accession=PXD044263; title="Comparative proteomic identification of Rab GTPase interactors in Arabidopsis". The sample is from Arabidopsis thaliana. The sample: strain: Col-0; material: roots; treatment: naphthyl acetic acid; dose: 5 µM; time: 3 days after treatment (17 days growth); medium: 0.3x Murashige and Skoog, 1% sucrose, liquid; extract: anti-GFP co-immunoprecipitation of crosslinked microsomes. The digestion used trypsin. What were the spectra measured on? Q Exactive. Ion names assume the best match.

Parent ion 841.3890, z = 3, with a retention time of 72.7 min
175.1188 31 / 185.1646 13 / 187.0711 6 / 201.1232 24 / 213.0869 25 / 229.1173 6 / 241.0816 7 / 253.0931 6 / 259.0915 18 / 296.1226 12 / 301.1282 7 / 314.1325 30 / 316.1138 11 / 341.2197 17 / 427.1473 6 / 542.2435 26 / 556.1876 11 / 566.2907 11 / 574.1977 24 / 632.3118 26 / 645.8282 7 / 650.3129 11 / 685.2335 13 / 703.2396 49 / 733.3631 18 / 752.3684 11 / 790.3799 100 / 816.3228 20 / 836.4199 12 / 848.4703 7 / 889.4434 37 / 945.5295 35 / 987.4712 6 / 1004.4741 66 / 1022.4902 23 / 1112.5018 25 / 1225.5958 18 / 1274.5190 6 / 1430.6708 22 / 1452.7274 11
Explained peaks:
790.38,y7
1004.47,y9
703.24,b6
889.44,y8
175.12,y1
314.13,int PDT
542.24,int PDTID
632.31,y5
213.09,int PD
201.12,int ID-CO
574.20,b5
816.32,b7
733.36,y6
259.09,int EE
685.23,b6-H2O
296.12,int PDT-H2O
316.11,b3
556.19,b5-H2O
241.08,int EE-H2O
229.12,int ID
187.07,b2
427.15,b4-H2O
Best match: [Acetyl]-SGEEEELYLPDTIDVGTSNQQR, 85%
Mods: acetylation on the N-terminus | Monoisotopic mass: 2521.1456 Da | Error: -0.2 ppm | Share of listed intensity explained: 69% | Bond coverage: 11 of 21 | Protein: Ras-related protein RABG3f (RABG3F, Q9LS94) | Observed mass: 2521.145 Da